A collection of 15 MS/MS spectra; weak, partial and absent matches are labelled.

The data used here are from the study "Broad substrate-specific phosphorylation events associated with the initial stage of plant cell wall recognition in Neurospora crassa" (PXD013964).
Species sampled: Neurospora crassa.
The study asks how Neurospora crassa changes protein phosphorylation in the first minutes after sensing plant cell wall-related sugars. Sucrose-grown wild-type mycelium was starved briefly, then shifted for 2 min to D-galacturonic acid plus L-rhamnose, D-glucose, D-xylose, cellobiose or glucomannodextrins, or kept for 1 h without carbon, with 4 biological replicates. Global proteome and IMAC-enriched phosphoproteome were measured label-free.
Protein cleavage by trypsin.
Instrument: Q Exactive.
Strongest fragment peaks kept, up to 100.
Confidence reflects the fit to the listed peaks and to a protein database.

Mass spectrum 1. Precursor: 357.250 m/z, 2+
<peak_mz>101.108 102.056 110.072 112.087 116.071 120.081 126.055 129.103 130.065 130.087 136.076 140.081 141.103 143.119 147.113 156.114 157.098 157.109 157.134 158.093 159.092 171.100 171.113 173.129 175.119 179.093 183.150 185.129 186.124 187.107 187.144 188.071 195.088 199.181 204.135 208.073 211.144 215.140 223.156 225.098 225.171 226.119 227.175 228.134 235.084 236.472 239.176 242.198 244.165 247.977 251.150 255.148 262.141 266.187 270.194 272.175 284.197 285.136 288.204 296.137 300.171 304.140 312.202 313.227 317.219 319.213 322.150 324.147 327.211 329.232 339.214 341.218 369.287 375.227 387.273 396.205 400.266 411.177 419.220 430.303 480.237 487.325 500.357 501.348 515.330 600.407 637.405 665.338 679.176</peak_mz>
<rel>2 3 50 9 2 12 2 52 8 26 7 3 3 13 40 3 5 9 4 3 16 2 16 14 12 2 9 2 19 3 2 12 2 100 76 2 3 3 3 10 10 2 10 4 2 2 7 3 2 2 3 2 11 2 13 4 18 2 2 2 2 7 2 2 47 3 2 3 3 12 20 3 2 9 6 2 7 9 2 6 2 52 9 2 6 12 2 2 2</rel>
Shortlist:
1) LIGLIGK - 45%
2) LIGILGK - 45%
I/L variants: identical fragment masses.
Peaks accounted for (best match): 101.108: imm. K, 129.103: y1-H2O, 130.087: y1-NH3, 143.119: internal-IG-CO, 147.113: y1, 171.113: internal-IG, 186.124: y2-H2O, 187.107: y2-NH3, 199.181: a2, 204.135: y2, 227.175: b2, 244.165: y5^2, 266.187: b3-H2O, 284.197: b3, 317.219: y3, 341.218: internal-GLIG, 430.303: y4, 487.325: y5, 600.407: y6

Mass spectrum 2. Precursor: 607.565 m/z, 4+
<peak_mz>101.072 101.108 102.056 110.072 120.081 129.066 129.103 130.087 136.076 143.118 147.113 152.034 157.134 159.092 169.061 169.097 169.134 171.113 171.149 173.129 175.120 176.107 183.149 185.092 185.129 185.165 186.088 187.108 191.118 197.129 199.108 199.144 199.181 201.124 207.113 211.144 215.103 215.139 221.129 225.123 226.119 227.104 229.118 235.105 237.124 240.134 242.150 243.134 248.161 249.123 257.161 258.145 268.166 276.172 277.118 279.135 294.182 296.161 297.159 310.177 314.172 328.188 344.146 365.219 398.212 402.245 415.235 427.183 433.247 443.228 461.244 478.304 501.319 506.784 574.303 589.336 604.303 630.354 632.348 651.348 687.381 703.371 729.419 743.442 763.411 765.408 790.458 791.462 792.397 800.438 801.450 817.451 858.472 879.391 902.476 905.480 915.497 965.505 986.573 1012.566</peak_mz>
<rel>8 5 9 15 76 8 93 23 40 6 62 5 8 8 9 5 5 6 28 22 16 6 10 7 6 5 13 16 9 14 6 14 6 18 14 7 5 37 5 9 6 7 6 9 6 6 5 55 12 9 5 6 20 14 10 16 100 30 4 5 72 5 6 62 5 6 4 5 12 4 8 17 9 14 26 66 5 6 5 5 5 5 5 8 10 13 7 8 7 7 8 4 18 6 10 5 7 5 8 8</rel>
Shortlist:
1) GQTEKEQTPEEALKDLEVVQR - 90%
Modified residues: none | Protein's organism: Neurospora crassa
Peaks accounted for: 101.072: imm. Q, 101.108: imm. K, 102.056: imm. E, 169.061: b2-NH3, 175.120: y1, 186.088: b2, 402.245: y3, 501.319: y4, 630.354: y5, 743.442: y6, 763.411: y13^2, 858.472: y7, 986.573: y8

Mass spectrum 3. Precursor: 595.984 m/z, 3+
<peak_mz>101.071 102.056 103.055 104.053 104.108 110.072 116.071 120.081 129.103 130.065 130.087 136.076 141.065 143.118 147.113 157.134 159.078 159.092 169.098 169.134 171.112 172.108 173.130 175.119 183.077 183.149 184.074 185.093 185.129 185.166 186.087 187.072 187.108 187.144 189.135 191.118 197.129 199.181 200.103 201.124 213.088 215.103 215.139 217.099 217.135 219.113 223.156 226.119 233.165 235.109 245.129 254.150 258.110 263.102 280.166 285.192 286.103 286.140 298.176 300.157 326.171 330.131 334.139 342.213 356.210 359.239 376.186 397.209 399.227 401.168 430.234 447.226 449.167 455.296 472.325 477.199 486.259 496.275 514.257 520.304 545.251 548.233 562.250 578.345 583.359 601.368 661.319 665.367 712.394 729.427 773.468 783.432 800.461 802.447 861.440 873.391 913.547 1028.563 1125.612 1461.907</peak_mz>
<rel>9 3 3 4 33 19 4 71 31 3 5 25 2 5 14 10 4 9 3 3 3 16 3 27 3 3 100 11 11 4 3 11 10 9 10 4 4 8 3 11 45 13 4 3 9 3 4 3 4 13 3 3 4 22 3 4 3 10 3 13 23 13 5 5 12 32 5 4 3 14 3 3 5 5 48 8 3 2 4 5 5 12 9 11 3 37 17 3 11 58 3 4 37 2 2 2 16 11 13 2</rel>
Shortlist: not identified

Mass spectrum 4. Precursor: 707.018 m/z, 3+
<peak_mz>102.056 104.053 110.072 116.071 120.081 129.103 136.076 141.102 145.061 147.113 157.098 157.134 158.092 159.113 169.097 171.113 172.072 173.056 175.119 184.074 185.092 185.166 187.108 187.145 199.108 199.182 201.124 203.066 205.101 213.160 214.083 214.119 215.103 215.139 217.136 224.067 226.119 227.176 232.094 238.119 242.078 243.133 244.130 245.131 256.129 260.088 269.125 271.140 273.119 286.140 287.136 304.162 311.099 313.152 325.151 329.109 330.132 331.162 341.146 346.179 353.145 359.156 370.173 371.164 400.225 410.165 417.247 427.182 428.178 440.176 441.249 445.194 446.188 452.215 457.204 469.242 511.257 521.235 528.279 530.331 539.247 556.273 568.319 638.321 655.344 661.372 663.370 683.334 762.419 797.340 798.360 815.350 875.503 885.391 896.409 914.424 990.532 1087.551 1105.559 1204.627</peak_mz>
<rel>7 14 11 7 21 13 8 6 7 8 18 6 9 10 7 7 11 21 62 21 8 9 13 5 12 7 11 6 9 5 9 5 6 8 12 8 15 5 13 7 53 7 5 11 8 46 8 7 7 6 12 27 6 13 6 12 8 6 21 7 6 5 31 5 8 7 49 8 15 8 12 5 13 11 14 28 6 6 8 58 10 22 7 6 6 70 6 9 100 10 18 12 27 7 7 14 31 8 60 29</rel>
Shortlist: none found

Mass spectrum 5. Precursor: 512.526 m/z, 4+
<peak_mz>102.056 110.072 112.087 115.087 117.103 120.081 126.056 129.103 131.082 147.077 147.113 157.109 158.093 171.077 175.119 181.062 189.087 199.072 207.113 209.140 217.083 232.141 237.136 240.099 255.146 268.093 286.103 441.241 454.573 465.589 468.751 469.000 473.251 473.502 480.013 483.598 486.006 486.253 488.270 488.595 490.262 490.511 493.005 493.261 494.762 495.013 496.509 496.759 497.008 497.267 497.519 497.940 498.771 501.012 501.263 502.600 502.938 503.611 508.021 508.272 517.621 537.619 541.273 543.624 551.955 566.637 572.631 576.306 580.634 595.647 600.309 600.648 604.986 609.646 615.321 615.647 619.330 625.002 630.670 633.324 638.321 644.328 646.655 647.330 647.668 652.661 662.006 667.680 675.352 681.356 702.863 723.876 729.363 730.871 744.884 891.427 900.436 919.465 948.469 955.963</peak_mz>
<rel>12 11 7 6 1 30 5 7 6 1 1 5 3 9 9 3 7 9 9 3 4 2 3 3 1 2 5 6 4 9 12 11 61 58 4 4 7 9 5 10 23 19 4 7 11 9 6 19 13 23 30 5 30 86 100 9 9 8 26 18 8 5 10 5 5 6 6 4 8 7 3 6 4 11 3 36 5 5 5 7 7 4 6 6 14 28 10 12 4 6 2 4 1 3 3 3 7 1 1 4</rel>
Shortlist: unidentified

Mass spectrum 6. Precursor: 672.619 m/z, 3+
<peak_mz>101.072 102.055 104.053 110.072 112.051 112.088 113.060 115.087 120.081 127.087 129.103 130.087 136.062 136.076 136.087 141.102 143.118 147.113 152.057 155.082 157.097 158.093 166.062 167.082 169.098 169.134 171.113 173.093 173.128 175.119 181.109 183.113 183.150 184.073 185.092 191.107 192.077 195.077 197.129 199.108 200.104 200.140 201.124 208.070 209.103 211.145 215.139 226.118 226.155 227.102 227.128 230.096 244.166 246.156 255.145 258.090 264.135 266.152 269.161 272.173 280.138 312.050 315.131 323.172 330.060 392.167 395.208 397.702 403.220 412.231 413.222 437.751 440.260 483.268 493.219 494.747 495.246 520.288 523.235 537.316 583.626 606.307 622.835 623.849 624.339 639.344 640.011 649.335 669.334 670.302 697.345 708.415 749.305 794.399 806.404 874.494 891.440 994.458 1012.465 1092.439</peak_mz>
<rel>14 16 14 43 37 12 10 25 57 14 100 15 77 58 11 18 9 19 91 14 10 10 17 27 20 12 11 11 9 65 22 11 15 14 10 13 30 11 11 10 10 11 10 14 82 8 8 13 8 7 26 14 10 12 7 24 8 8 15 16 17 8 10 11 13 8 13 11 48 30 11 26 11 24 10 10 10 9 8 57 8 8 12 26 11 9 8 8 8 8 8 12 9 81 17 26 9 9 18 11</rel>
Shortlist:
1) AHAQDFFEPS[Phospho]PKAPS[Phospho]AR - 85%
Modified residues: phosphorylation on S10 and phosphorylation on S15 | Protein's organism: Neurospora crassa
Peaks accounted for: 101.072: imm. Q, 102.055: imm. E, 110.072: imm. H, 112.088: imm. R-NH3, 120.081: imm. F, 158.093: y1-NH3, 175.119: y1, 181.109: a2, 209.103: b2, 246.156: y2, 280.138: b3, 315.131: internal-AQD, 412.231: y4-H3PO4, 483.268: y5-H3PO4, 523.235: b5, 670.302: b6, 708.415: y7-H3PO4, 806.404: y7

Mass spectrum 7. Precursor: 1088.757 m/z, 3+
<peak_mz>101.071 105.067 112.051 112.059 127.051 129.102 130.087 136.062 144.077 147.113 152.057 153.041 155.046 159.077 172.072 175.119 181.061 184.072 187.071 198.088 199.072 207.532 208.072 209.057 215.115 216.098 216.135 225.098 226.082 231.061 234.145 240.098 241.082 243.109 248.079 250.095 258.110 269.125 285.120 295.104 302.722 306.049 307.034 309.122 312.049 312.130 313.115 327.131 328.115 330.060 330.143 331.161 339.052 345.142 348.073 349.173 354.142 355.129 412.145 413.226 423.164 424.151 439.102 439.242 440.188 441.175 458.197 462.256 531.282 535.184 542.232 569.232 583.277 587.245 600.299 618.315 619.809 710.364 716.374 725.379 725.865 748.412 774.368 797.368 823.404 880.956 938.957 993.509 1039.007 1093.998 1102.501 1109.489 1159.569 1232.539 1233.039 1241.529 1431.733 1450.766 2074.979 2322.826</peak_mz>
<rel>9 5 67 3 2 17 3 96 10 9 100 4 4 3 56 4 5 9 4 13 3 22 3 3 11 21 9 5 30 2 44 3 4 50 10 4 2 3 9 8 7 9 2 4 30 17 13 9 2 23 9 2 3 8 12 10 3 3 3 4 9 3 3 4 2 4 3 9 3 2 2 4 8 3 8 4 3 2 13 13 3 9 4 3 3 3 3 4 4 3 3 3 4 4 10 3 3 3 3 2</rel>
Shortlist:
1) NGASQEGGEDDDDNNTPNARPVS[Phospho]QSS[Phospho]LDSK - 50%
2) NGASQEGGEDDDDNNTPNARPVS[Phospho]QS[Phospho]SLDSK - 30%
The site of the modification is ambiguous.
Peaks accounted for (best match): 101.071: imm. Q, 129.102: y1-H2O, 130.087: y1-NH3, 144.077: a2, 147.113: y1, 155.046: b2-NH3, 172.072: b2, 198.088: internal-GAS-H2O, 215.115: a3, 216.098: internal-GAS, 216.135: y2-H2O, 225.098: b3-H2O, 226.082: b3-NH3, 234.145: y2, 243.109: b3, 312.130: b4-H2O, 313.115: b4-NH3, 327.131: internal-SQE-H2O, 330.143: b4, 331.161: y3-H2O, 345.142: internal-SQE, 349.173: y3, 439.242: internal-PNAR, 440.188: b5-H2O, 441.175: b5-NH3, 458.197: b5, 462.256: y4, 531.282: y5-H3PO4, 569.232: b6-H2O, 587.245: b6, 618.315: y6-H3PO4, 774.368: y14-H3PO4^2, 1109.489: y10-H3PO4

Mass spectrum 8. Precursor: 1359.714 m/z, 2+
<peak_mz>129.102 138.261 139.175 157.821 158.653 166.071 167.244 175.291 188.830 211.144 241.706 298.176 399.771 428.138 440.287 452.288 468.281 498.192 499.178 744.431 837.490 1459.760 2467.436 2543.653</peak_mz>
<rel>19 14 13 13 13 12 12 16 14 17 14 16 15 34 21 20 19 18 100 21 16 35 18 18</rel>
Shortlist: unidentified

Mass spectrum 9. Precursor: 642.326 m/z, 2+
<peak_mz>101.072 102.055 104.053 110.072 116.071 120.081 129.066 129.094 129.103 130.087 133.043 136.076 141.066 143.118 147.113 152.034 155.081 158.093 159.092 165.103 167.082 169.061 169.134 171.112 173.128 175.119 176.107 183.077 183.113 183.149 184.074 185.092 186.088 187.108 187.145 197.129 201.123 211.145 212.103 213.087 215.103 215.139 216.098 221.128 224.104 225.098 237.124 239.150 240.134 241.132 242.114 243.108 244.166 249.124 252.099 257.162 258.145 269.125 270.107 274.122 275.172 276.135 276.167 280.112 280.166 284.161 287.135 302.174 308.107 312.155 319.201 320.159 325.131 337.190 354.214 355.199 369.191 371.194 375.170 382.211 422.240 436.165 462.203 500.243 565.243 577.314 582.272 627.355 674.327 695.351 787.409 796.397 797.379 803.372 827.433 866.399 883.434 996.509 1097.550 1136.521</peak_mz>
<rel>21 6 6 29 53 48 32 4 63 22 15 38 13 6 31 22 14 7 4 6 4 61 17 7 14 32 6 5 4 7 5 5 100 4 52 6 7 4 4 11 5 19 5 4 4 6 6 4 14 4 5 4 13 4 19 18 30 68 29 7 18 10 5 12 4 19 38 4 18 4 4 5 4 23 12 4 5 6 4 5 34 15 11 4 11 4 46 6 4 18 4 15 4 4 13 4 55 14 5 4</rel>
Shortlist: unidentified

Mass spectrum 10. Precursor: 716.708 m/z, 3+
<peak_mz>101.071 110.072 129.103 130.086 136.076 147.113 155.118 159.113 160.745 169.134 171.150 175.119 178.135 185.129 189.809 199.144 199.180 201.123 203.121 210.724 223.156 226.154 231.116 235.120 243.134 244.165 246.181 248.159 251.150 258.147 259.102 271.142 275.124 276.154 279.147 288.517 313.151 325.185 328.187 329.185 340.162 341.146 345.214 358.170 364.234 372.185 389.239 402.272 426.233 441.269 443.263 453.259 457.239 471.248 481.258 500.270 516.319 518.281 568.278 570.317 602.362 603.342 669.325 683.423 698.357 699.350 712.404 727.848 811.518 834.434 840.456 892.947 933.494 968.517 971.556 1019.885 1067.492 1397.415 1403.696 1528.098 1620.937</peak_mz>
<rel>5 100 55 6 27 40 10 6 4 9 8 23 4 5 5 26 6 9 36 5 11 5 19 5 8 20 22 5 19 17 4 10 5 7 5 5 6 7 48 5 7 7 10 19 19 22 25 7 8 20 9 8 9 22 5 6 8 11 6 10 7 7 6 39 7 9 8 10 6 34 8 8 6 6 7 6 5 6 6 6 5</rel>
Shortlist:
1) VMLHPVQQDEC[Carbamidomethyl]KPRPSVK - 90%
Modified residues: carbamidomethylation on C11 | Protein's organism: Neurospora crassa
Peaks accounted for: 101.071: imm. Q, 110.072: imm. H, 129.103: y1-H2O, 130.086: y1-NH3, 147.113: y1, 203.121: a2, 231.116: b2, 246.181: y2, 325.185: internal-PVQ, 481.258: b4, 683.423: y6, 727.848: y12-NH3^2, 811.518: y7, 834.434: y14^2, 933.494: b8, 971.556: y8

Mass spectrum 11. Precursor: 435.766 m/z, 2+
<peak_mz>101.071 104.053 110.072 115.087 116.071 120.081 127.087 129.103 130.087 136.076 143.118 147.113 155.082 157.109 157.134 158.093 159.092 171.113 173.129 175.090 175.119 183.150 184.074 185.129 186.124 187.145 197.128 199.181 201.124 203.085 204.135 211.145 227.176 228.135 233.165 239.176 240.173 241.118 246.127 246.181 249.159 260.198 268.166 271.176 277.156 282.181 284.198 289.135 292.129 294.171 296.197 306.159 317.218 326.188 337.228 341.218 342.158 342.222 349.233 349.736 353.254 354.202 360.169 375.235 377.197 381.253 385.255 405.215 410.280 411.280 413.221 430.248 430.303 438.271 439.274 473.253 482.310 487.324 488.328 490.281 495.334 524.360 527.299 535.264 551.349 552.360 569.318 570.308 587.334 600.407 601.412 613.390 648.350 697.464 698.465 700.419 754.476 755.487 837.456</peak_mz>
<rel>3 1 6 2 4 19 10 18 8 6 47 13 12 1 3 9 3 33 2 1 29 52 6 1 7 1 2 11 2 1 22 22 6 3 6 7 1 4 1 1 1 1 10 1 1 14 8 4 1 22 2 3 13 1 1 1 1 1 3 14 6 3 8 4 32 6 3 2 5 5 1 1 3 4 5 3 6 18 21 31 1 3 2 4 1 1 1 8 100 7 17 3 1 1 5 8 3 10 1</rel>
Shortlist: not identified

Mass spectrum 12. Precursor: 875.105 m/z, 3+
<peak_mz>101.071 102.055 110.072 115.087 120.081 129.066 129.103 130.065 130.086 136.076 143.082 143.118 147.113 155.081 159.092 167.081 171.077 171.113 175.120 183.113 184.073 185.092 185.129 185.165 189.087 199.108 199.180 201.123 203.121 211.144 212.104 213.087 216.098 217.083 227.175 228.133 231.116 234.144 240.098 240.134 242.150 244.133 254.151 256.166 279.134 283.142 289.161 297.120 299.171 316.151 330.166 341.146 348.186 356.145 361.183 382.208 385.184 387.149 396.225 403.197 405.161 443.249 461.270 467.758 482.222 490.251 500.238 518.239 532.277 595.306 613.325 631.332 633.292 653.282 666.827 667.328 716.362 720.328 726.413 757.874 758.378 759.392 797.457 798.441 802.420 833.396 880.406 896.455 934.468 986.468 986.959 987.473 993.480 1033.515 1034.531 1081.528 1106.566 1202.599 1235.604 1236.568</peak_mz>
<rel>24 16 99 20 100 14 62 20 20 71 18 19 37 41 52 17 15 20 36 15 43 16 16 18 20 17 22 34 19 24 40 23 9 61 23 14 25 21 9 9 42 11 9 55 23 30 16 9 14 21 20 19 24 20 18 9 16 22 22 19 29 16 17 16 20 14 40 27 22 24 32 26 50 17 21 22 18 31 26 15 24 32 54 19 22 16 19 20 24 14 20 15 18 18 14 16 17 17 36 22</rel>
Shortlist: not identified

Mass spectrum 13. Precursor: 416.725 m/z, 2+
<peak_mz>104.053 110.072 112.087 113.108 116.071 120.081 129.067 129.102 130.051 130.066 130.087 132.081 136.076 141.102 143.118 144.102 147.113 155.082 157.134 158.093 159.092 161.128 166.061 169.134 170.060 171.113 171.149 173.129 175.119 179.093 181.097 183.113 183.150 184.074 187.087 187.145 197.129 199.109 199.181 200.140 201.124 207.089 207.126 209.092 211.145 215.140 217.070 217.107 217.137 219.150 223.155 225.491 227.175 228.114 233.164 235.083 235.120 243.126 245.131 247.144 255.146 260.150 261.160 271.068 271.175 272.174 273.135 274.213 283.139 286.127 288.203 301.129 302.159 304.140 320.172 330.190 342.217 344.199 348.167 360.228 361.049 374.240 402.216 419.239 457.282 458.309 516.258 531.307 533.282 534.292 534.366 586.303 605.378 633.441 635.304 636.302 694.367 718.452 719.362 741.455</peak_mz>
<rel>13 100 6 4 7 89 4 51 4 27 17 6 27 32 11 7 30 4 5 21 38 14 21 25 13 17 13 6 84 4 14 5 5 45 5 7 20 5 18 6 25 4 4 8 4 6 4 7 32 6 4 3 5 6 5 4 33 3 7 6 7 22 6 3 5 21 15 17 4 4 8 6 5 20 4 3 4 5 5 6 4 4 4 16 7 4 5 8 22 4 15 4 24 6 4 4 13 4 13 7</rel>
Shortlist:
1) LSEEINK - 70%
Peaks accounted for: 129.102: y1-H2O, 130.087: y1-NH3, 147.113: y1, 173.129: a2, 183.113: b2-H2O, 201.124: b2, 261.160: y2, 374.240: y3, 719.362: y6

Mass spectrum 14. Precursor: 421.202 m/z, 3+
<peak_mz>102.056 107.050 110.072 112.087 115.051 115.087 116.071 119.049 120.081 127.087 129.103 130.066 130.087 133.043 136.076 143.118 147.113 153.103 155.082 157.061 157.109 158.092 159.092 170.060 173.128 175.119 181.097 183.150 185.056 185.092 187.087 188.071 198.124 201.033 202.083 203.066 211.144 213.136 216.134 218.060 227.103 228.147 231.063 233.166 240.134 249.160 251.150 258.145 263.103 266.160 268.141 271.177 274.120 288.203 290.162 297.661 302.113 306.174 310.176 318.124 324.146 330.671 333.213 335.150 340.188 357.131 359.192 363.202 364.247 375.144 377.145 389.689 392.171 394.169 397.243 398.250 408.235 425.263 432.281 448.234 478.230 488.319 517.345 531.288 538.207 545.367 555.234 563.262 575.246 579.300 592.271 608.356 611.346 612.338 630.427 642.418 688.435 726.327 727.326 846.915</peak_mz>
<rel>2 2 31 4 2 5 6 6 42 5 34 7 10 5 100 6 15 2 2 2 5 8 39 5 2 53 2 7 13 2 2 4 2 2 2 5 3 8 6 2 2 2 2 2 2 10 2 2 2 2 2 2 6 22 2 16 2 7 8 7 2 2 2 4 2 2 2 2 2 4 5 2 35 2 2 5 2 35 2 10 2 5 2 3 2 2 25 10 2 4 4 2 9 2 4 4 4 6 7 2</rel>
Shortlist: no reliable match

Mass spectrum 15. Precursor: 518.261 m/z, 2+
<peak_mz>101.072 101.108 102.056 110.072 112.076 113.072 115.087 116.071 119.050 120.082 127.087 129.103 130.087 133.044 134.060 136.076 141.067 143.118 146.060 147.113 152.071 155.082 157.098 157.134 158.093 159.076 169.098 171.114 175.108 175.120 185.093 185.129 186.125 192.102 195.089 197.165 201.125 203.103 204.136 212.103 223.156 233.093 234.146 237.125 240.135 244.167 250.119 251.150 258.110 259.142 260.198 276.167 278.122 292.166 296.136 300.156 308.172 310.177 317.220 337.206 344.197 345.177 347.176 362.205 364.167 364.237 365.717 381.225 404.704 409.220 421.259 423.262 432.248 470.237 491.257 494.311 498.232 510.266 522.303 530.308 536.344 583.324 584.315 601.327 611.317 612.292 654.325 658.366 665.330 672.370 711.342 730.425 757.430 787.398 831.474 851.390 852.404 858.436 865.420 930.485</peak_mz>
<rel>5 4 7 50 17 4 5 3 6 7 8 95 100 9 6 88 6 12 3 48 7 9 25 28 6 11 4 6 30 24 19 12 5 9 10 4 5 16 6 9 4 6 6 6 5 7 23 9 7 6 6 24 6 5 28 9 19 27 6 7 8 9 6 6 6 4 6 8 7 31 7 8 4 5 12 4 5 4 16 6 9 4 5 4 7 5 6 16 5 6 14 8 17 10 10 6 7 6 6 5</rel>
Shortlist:
1) LADAM[Oxidation]GVQSK - 85%
Modified residues: oxidation on M5 | Protein's organism: Neurospora crassa
Peaks accounted for: 101.072: imm. Q, 101.108: imm. K, 129.103: y1-H2O, 130.087: y1-NH3, 147.113: y1, 157.134: a2, 185.129: b2, 234.146: y2, 300.156: b3, 344.197: y3-H2O, 345.177: y3-NH3, 362.205: y3, 601.327: y6-CH4SO, 665.330: y6, 672.370: y7-CH4SO, 787.398: y8-CH4SO, 851.390: y8, 858.436: y9-CH4SO